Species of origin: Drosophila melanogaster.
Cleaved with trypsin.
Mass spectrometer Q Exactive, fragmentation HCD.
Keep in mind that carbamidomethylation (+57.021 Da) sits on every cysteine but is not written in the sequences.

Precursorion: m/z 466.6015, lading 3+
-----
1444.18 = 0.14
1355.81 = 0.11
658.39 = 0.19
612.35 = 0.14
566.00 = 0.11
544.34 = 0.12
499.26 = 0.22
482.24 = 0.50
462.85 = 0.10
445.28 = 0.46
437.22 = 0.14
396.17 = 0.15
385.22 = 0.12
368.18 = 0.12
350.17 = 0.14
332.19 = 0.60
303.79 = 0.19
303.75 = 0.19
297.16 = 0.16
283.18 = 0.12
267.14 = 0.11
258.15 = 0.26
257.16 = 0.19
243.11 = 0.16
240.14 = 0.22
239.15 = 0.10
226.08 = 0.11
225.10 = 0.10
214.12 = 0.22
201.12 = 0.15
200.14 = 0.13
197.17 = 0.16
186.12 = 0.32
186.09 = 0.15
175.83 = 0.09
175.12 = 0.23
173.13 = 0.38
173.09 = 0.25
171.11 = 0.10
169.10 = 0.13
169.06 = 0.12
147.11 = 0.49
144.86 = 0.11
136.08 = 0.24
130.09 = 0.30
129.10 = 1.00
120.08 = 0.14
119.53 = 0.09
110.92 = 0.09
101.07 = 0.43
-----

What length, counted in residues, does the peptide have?
A total of 12 residues.

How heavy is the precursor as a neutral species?
1396.783 Da, found by subtracting 1.00728 from the m/z and multiplying the difference by 3.

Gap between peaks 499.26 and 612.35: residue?
The match is leucine or isoleucine (L/I): gap 113.09, residue mass 113.08.

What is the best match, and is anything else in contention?
KQQNIQNVLGQK [99%]

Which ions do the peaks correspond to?
147.11: y1 +K
332.19: y3 +GQ
445.28: y4 +L
544.34: y5 +V
658.39: y6 +N
257.16: b2 +KQ
385.22: b3 +Q
499.26: b4 +N
612.35: b5 +I
129.10: y1-H2O
130.09: y1-NH3
258.15: y2-NH3
239.15: b2-H2O
240.14: b2-NH3
482.24: b4-NH3
101.07: immonium Q